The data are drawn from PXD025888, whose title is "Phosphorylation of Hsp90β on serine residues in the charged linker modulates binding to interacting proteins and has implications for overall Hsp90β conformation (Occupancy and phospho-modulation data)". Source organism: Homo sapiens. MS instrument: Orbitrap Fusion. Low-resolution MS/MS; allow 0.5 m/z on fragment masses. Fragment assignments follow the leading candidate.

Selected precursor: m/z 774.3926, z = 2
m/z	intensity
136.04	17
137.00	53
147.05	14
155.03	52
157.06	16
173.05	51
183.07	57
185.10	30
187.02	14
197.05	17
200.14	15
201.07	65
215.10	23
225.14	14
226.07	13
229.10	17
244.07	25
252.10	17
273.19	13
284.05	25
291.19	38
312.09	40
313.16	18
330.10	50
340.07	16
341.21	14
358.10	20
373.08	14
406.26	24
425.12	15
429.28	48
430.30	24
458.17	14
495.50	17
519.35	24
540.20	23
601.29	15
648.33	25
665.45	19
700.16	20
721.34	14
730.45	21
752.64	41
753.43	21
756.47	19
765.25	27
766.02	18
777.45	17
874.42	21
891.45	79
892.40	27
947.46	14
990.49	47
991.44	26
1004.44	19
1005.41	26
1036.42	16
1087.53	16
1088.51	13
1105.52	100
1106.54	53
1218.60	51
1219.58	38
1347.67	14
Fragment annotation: 137.00 y1-H2O, 155.03 y1, 173.05 a2, 183.07 b2-H2O, 201.07 b2, 273.19 y2-H2O, 291.19 y2, 312.09 b3-H2O, 330.10 b3, 406.26 y3, 425.12 b4-H2O, 519.35 y4, 540.20 b5-H2O, 648.33 y5, 765.25 precursor-H2O++, 777.45 y6, 874.42 y7-NH3, 891.45 y7, 892.40 y7 isotope, 990.49 y8, 991.44 y8 isotope, 1087.53 y9-H2O, 1105.52 y9, 1106.54 y9 isotope, 1218.60 y10, 1219.58 y10 isotope, 1347.67 y11
Best candidate: EAELDVNEELDK[+8.0142]K[+8.0142] (confidence 99%)
Modified residues: a heavy SILAC label on K12 and a heavy SILAC label on K13 | Theoretical neutral mass: 1546.7697 Da | Precursor error: +0.6 ppm | Order not shown by the fragments: E1-A2